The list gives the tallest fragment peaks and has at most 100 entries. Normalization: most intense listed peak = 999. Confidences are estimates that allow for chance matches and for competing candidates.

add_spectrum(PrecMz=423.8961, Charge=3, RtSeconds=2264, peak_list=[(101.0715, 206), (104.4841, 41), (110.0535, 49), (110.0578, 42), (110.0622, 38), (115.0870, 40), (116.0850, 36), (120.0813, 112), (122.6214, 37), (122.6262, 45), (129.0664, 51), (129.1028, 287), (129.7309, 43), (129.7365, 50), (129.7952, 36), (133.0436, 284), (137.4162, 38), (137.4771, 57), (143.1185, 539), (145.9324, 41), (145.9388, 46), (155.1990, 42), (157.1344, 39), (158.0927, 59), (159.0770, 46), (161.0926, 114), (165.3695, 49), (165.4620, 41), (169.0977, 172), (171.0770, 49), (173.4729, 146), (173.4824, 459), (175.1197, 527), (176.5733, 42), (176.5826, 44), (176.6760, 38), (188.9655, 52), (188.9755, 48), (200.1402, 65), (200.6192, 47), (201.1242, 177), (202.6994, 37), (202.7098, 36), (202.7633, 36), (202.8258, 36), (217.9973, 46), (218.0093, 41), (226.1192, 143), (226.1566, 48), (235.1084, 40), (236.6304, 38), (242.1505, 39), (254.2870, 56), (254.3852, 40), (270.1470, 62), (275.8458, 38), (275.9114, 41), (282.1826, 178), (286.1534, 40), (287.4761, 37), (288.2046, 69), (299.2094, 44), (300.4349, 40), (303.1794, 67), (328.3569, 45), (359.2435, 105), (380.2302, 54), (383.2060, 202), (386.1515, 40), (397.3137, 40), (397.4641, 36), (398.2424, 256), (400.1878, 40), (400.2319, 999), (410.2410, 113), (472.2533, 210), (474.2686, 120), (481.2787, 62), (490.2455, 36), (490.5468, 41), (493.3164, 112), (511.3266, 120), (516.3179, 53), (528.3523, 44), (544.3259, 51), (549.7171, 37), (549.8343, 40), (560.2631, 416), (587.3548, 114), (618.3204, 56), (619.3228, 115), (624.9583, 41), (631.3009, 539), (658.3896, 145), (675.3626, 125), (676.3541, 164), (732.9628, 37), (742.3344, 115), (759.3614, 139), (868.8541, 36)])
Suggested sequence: KTPALQAC[Carbamidomethyl]PQR - 98%
Precursor error: +0.4 ppm
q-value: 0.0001
From protein: Small ribosomal subunit protein uS12 (rpsL, Q72CI5)
Precursor neutral mass: 1268.666 Da
Order not fixed by the main ion series: K1-A4
Peak labels: y3 at 400.23, y5 at 631.30, y1 at 175.12, y4 at 560.26, immonium C(cam) at 133.04, b4 at 398.24, immonium Q at 101.07, y3-NH3 at 383.21, internal PAL at 282.18, y6 at 759.36, b5 at 511.33, y6-NH3 at 742.33, internal PALQ at 410.24, b5-H2O at 493.32, y2 at 303.18, internal PALQA at 481.28, internal TPA at 270.15, y1-NH3 at 158.09, b4-H2O at 380.23, y3 2+ at 200.62, a3 at 299.21, y2-NH3 at 286.15, internal C[Carbamidomethyl]PQ at 386.15

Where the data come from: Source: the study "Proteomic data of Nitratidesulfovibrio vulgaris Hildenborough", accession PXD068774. The sample was obtained from Nitratidesulfovibrio vulgaris str. Hildenborough. The study examines how the sulfonamide antibiotic sulfamethoxazole (SMX) affects the physiology and proteome of the sulfate-reducing bacterium Nitratidesulfovibrio vulgaris Hildenborough, which transforms SMX anaerobically. Triplicate cultures grown on hydrogen plus acetate with sulfate, with or without 100 µM SMX, and SMX cultures grown with lactate and sulfate were harvested in stationary phase for label-free shotgun proteomics. Experimental condition: strain: Hildenborough DSM 644; material: whole cell pellet; treatment: no sulfamethoxazole; dose: 0 µM; medium: hydrogen, acetate, sulfate; time: day 31, late stationary phase; extract: tryptic digest of crude extract. Proteins were subjected to digestion with trypsin. The instrument in this experiment was Orbitrap Fusion; ions were fragmented by HCD.